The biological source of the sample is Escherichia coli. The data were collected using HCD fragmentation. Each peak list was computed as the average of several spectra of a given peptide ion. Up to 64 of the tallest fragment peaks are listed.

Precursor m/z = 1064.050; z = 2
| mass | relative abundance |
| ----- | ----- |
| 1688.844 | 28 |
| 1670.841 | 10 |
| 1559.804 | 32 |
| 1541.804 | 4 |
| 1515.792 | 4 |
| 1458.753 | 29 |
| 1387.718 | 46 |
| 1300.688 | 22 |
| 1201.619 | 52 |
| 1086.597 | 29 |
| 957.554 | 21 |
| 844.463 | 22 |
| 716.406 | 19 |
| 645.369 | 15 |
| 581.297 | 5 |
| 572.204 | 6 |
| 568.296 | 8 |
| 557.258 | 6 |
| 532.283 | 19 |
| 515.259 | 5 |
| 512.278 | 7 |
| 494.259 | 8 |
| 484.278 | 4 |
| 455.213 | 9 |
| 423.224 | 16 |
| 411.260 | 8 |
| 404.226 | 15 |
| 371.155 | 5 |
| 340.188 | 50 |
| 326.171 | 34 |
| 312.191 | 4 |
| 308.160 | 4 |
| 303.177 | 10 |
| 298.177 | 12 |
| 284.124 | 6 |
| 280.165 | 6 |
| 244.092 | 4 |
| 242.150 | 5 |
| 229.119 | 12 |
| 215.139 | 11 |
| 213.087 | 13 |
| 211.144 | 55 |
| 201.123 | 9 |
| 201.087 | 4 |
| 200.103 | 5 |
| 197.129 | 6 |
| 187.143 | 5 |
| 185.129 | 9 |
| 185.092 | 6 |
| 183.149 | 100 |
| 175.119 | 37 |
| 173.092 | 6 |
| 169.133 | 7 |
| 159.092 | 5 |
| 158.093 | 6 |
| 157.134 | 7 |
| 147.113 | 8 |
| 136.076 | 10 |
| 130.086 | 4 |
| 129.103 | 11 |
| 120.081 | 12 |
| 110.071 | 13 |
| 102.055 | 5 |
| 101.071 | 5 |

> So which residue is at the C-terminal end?
It is arginine (R).

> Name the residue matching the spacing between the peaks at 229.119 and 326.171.
Gap: 97.052 | Match: proline (P) | Residue mass: 97.053

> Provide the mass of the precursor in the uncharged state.
Take the m/z, subtract 1.00728, multiply what remains by 2, and you get 2126.085 Da.

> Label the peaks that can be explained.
{"101.071": "imm(Q)", "102.055": "imm(E)", "157.134": "internal AL-CO", "158.093": "y1-NH3", "173.092": "internal TA", "175.119": "y1", "183.149": "internal PI-CO", "185.092": "internal DP-CO", "185.129": "internal AL", "200.103": "internal QA", "201.123": "a2", "211.144": "internal PI", "213.087": "internal DP", "229.119": "b2", "242.150": "internal LQ", "298.177": "a3", "303.177": "y2", "308.160": "b3-H2O", "326.171": "b3", "340.188": "internal PIE", "404.226": "y3", "455.213": "internal DPIE", "512.278": "internal PIETA", "515.259": "y4-NH3", "532.283": "y4", "568.296": "b5", "645.369": "y5", "716.406": "y6", "844.463": "y7", "957.554": "y8", "1086.597": "y9", "1201.619": "y10", "1300.688": "y11", "1387.718": "y12", "1458.753": "y13", "1541.804": "y14-H2O", "1559.804": "y14", "1670.841": "y15-H2O", "1688.844": "y15"}

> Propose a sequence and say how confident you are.
LDPIETASVDELQALQTQR
Certainty: very strong, 99%
Could also be: none

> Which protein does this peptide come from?
Phenylacetate-coenzyme A ligase (paaK, P76085), residues 7 to 25.

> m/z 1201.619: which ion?
The peak at m/z 1201.619 is assigned to y10, which represents the last 10 residues (DELQALQTQR), charge 1+.

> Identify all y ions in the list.
y1, y2, y3, y4, y5, y6, y7, y8, y9, y10, y11, y12, y13, y14 and y15.

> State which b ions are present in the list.
b2, b3 and b5.